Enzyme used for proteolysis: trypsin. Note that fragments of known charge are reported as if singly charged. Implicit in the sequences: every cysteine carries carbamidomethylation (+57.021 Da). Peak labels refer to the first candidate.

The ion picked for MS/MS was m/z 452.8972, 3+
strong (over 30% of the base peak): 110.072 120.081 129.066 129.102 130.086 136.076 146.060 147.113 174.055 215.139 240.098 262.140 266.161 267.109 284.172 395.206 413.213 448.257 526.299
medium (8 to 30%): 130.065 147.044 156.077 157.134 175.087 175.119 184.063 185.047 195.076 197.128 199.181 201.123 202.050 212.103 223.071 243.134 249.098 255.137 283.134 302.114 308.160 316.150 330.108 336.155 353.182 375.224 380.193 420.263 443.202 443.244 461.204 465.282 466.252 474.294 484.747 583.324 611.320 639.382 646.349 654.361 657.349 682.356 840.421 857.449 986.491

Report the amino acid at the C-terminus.
Lysine, symbol K.

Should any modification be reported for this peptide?
Yes, it has dioxidation on W5.

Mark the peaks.
147.113 -> y1 +K, 284.172 -> y2 +H, 413.213 -> y3 +E, 526.299 -> y4 +I, 639.382 -> y5 +L, 857.449 -> y6 +W[Dioxidation], 986.491 -> y7 +E, 129.102 -> y1-H2O, 130.086 -> y1-NH3, 266.161 -> y2-H2O, 395.206 -> y3-H2O, 255.137 -> y4-NH3 2+, 840.421 -> y6-NH3, 484.747 -> y7-H2O 2+, 240.098 -> b2-H2O, 353.182 -> b3-H2O, 380.193 -> internal IEH, 461.204 -> internal LEW[Dioxidation], 110.072 -> imm. H

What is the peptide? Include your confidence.
EQLEW[Dioxidation]LIEHK (0.90)

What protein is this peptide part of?
Cullin-5 (SFRICE_001665, A0A2H1VHL8, Spodoptera frugiperda), residues 759 to 768; the same sequence is also encoded elsewhere (other genes: 2).